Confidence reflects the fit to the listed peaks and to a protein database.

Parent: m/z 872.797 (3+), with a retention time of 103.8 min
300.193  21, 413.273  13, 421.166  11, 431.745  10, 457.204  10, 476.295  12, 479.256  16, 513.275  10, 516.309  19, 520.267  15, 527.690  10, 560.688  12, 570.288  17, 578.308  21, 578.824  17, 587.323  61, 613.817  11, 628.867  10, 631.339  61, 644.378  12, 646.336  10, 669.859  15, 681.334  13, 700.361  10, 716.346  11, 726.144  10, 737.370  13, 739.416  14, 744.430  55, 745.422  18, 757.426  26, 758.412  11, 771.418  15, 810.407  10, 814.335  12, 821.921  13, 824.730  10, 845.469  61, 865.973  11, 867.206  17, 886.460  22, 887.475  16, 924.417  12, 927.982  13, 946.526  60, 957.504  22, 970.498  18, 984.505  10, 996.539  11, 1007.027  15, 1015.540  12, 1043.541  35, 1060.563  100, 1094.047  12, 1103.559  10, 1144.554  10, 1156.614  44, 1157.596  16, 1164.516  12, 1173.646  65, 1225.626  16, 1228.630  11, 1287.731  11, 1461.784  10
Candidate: SVLLC[Propionamide]GIEAQAC[Propionamide]ILNTTLDLLDR (very strong)
PTMs: propionamide on C5 and propionamide on C12
Molecular formula: C112H194N30O37S2
Intensity explained: 59%
Bond coverage: 14 of 22
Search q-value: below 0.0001
Protein: Isochorismatase domain-containing protein 2 (ISOC2, Q96AB3)
Position in protein: 103-125
Taxon: Homo sapiens
Precursor neutral mass: 2615.369 Da
Order not fixed by the main ion series: S1-L3, G6-I7, Q10-A11, C12-I13, L20-R23
Ions assigned:
mz,ion
516.309,y4+
631.339,y5+
744.430,y6+
845.469,y7+
946.526,y8+
1060.563,y9+
1173.646,y10+
865.973,y15++
1015.540,y18++
300.193,b3+
413.273,b4+
587.323,b5+
757.426,b7+
886.460,b8+
957.504,b9+
1156.614,b11+
1043.541,y9-NH3+
578.824,y10-NH3++
821.921,y14-NH3++
1007.027,y18-NH3++
1094.047,y19-NH3++
739.416,b7-H2O+

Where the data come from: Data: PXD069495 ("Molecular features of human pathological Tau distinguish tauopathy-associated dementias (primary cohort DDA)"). The sample originates from Homo sapiens. Conditions of this sample: material: cerebral cortex; clinical group: chronic traumatic encephalopathy; extract: sarkosyl-insoluble fraction. Cleavage enzyme: trypsin. Instrument: timsTOF Pro.